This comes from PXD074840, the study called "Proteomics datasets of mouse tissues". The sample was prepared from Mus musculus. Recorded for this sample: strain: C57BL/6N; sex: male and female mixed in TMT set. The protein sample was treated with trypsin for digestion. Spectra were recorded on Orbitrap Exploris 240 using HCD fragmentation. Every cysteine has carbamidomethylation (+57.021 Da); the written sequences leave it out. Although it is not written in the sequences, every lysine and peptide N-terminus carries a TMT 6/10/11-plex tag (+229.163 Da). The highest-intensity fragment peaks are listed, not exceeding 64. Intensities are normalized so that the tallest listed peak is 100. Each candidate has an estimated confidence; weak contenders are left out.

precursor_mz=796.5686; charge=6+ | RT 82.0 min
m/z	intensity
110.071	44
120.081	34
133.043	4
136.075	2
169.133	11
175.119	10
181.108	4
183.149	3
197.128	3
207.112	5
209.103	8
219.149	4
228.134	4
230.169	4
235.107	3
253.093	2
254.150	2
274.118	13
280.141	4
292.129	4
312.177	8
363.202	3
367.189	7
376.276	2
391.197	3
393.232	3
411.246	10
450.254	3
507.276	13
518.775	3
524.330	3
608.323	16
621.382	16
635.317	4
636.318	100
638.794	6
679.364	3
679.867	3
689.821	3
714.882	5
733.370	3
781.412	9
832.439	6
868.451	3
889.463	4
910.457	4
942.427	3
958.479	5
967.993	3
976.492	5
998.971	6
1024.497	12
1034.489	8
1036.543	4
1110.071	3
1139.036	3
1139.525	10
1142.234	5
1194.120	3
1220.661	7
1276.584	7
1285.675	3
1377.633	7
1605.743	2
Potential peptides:
  YGGEPVGSFVQPCLRPLMPAIAHALFMDITHDNECPIVHR (secure, 99%)
Modifications: only the fixed ones
Chemical formula: C210[13C]4H330N57[15N]O58S4
Monoisotopic mass: 4773.3643 Da
Precursor error: +0.8 ppm
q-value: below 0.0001
Protein: Glycogen debranching enzyme (Agl, F8VPN4)
Residues: 596-635
Organism: Mus musculus
Neutral mass: 4773.368 Da
Fragment ions: 110.07: immonium H | 120.08: immonium F | 133.04: immonium C(cam) | 136.08: immonium Y | 169.13: int PV-CO | 175.12: y1+ | 181.11: int AH-CO | 197.13: int PV | 207.11: int SF-CO | 209.10: int AH | 228.13: int VQ | 230.17: intact tag | 235.11: int SF | 253.09: int HD | 254.15: int PVG | 274.12: int GSF-H2O | 280.14: int AHA | 292.13: int GSF | 312.18: y2+ | 391.20: int VGSF | 393.23: b1+ | 411.25: y3+ | 450.25: b2+ | 507.28: b3+ | 524.33: y4+ | 608.32: a4+ | 621.38: y5+ | 636.32: b4+ | 638.79: y10++ | 733.37: b5+ | 781.41: y6+ | 832.44: b6+ | 889.46: b7+ | 910.46: y7+ | 942.43: y15++ | 958.48: b8-H2O+ | 976.49: b8+ | 998.97: y16++ | 1024.50: y8+ | 1034.49: y17++ | 1139.53: y9+ | 1142.23: y29+++ | 1276.58: y10+ | 1285.68: b22++ | 1377.63: y11+ | 1605.74: y13+